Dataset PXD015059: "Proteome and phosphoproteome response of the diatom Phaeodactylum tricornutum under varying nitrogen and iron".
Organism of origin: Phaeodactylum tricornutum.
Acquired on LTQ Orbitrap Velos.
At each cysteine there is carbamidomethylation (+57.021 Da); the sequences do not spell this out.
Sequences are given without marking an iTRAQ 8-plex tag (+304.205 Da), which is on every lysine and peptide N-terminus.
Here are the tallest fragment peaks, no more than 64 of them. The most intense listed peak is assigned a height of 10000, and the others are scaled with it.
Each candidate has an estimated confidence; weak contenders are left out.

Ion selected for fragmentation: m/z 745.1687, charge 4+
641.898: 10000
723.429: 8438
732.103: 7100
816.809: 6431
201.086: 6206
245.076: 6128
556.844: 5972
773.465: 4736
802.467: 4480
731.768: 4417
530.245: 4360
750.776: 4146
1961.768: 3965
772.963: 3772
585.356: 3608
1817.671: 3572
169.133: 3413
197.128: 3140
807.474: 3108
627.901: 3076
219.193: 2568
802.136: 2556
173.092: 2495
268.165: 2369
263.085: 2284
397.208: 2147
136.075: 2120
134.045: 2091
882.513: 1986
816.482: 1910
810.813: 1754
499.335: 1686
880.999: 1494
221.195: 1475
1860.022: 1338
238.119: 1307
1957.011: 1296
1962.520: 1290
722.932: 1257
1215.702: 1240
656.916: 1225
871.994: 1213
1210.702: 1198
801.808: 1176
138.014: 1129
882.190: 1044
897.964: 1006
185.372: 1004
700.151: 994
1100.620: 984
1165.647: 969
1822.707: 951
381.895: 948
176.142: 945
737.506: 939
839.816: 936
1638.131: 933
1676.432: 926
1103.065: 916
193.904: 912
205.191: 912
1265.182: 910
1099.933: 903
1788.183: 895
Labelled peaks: y1 +D 134.045, y2 +E 263.085, y5 +PVA 530.245, b1 +K 737.506, b3²⁺ +FL 499.335, b4²⁺ +D 556.844, b5²⁺ +G 585.356, b6²⁺ +I 641.898, b7²⁺ +Y 723.429, b8²⁺ +V 772.963, b9²⁺ +S 816.482, b10²⁺ +E 880.999, b11³⁺ +K 731.768, b12³⁺ +G 750.776, b14³⁺ +PT 816.809, b16³⁺ +PV 882.190, y2-H2O 245.076, b9-H2O²⁺ 807.474, b10-H2O²⁺ 871.994, b14-H2O²⁺ 1215.702, PV-CO internal 169.133, AE-CO internal 173.092, PV internal 197.128, AE internal 201.086, PVA internal 268.165, PVAE internal 397.208, imm Y 136.075, b11³⁺ 13C 732.103, b8²⁺ 13C 773.465, b16³⁺ 13C 882.513
Top hit: KFLDGIYVSEKGPTPVAED (prob. 99%)
Calculated monoisotopic mass: 2976.6576 Da; Precursor error: -4.0 ppm; Intensity explained: 68%; Backbone bonds with an ion: 15 of 18; Observed mass: 2976.646 Da